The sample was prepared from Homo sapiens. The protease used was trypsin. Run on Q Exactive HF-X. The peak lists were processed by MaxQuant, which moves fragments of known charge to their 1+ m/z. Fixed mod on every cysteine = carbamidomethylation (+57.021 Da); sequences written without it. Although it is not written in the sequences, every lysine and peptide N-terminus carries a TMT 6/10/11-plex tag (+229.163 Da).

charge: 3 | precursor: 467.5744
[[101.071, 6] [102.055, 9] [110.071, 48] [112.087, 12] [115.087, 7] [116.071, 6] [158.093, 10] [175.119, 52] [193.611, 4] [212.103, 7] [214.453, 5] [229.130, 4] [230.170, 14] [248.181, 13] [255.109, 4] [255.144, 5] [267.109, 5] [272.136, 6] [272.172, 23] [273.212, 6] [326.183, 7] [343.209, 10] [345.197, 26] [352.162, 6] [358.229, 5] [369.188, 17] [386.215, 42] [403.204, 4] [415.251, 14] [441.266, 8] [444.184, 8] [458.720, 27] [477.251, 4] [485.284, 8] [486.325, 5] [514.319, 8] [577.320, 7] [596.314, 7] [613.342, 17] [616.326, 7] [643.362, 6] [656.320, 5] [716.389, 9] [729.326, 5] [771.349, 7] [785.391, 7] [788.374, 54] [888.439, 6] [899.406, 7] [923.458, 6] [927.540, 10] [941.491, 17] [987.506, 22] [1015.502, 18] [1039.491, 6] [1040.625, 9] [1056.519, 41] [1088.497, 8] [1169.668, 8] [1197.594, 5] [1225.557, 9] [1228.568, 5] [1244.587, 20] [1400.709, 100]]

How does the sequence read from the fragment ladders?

The precursor has m/z 467.5744 and charge 3+, which gives a neutral mass of 1399.701 Da.

The y ladder begins at 19.018 (water plus a proton) and is read from the C-terminus:
y1 175.119: +156.101 = R
y3 386.215: +211.096 = a gap consistent with N + P
y4 485.284: +99.069 = V
y5 613.342: +128.058 = Q
y7 785.391: +172.049 = a gap consistent with D + G
y8 941.491: +156.100 = R
y9 1056.519: +115.028 = D
From the last y ion to the intact peptide (MH+): 344.19 = a gap consistent with D, after taking off the terminal +229.16

Reading the b ions from the N-terminus, with a proton (1.007) as the start:
b1 345.197: +344.190 = a gap consistent with D, after taking off the terminal +229.16
b3 616.326: +271.129 = a gap consistent with D + R
b5 788.374: +172.048 = a gap consistent with D + G
b7 1015.502: +227.128 = a gap consistent with A + R, or L/I + N, or Q + V
Between the last b ion and the whole peptide (MH+ - H2O): 367.20 = a gap, not read here

So far the sequence reads [gap 344.190]DR[gap 172.048]QV[gap 211.096]R, with masses in place of the unread parts.

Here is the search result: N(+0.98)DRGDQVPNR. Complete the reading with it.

- (+229.16)-N(+0.98): calculated 344.190, observed 344.190
- GD: calculated 172.048, observed 172.048
- PN: calculated 211.096, observed 211.096
Peptide mass: 1399.701 Da (calculated).

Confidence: secure
Assignments: {"imm. Q": 101.071, "imm. R-NH3": 112.087, "y1-NH3": 158.093, "y1": 175.119, "y3++": 193.611, "int. PN": 212.103, "tag ion": 230.170, "y2-NH3": 272.136, "b1": 345.197, "y3-NH3": 369.188, "y3": 386.215, "int. DRGD": 444.184, "b6++": 458.720, "y4": 485.284, "y5-NH3": 596.314, "y5": 613.342, "b3": 616.326, "b4-NH3": 656.320, "b5-NH3": 771.349, "y7": 785.391, "b5": 788.374, "b6-NH3": 899.406, "y8": 941.491, "a7": 987.506, "b7": 1015.502, "y9-NH3": 1039.491, "y9": 1056.519, "precursor": 1400.709}